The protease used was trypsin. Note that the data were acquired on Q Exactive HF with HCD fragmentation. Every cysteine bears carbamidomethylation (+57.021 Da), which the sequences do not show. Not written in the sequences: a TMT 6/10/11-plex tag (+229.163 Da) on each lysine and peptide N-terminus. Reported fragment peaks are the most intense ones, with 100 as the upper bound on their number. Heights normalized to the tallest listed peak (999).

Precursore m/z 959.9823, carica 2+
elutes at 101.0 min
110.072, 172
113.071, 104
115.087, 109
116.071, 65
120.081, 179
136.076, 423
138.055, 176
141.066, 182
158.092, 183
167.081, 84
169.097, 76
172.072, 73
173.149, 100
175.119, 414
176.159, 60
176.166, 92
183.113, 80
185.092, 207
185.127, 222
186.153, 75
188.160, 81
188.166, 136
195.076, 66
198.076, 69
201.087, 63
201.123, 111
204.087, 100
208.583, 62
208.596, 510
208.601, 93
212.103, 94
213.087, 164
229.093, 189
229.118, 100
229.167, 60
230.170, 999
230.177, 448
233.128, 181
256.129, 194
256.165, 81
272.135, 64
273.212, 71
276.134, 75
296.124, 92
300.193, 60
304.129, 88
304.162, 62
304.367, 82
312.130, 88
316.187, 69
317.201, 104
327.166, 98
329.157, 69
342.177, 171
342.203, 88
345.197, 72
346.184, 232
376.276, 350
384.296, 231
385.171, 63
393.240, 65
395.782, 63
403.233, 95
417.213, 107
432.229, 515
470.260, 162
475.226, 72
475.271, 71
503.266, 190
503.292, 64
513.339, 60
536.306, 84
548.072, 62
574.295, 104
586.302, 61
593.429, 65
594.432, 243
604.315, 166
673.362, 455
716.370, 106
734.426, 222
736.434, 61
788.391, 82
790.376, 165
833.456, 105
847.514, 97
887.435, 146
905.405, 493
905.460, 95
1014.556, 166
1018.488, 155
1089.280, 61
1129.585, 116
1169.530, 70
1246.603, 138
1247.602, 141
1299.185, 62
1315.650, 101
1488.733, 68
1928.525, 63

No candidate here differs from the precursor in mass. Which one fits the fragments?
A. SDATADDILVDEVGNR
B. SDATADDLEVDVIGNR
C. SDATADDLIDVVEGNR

Choice C (SDATADDLIDVVEGNR). Matched b and y ions stand at 14 for A, 14 for B and 17 for C.

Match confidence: 99%
Peak labels:
158.09 → y_1-NH3
175.12 → y_1
230.17 → whole tag
272.14 → y_2-NH3
317.20 → b_1
329.16 → y_3-NH3
342.20 → DLI internal
346.18 → y_3
432.23 → b_2
475.23 → y_4
475.27 → a_3
503.27 → b_3
574.30 → y_5
586.30 → b_4-H2O
604.32 → b_4
673.36 → y_6
788.39 → y_7
790.38 → b_6
905.41 → b_7
1014.56 → y_9
1018.49 → b_8
1129.59 → y_10
1246.60 → b_10
1247.60 → b_10 M+1
1315.65 → y_12